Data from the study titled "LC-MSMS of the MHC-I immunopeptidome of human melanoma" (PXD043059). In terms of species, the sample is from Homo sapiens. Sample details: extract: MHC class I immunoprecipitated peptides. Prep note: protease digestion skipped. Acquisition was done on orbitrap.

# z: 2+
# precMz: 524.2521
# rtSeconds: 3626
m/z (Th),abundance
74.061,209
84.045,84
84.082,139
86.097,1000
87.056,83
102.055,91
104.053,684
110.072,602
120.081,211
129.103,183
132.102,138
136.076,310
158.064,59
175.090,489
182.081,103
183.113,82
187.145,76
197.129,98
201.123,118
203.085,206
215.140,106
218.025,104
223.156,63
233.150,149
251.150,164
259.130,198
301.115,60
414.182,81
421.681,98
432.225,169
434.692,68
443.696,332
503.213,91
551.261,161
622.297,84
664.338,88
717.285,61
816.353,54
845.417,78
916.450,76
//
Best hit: MANGEIHIY (prob. 0.98)
Calculated mass: 1046.4855 Da
Precursor error: +3.9 ppm
Share of listed intensity explained: 59%
Bonds covered: 4 of 8
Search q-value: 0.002
Organism: Homo sapiens
Measured neutral mass: 1046.490 Da
Residues the ladder does not order: N3-I6, H7-I8
Assignments: 84.045 (immonium E-18); 86.097 (immonium L/I); 87.056 (immonium N); 102.055 (immonium E); 104.053 (immonium M); 110.072 (immonium H); 136.076 (immonium Y); 175.090 (a2); 182.081 (y1); 203.085 (b2); 223.156 (IH-28 internal); 251.150 (IH internal); 301.115 (NGE internal); 432.225 (y3); 845.417 (y7); 916.450 (y8)